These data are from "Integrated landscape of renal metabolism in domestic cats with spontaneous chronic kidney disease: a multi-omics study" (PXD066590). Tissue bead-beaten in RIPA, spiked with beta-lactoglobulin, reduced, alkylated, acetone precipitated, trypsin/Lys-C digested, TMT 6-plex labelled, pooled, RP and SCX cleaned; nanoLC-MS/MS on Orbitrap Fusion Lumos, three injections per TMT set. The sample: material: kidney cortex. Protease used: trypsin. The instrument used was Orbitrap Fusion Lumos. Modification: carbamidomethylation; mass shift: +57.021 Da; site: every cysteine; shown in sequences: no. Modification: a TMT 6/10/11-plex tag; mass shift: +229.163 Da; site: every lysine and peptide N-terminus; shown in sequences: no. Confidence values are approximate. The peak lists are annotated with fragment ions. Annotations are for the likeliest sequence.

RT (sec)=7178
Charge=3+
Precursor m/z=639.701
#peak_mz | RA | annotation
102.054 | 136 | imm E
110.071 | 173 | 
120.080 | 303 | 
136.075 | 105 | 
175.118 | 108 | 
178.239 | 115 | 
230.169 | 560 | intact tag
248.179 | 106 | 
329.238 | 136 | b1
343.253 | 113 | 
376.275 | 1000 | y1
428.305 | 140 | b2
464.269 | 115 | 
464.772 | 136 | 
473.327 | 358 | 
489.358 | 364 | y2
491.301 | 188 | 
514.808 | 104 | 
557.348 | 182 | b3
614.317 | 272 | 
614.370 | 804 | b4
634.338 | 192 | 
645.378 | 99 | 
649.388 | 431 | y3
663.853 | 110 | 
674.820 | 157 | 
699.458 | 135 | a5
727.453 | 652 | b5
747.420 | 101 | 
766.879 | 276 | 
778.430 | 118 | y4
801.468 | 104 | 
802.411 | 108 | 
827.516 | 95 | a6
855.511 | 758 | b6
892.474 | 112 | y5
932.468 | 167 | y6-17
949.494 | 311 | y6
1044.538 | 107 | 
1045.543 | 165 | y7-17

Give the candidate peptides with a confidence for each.
VVEGLQIGNECLK 99%

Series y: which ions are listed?
y1, y2, y3, y4, y5 and y6.

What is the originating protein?
Charged multivesicular body protein 6 (CHMP6, A0ABI7ZRT6), residues 100 to 112.

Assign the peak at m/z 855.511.
The ion observed at m/z 855.511 is b6. It represents the first 6 residues (VVEGLQ), charge 1+.

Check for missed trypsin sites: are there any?
None.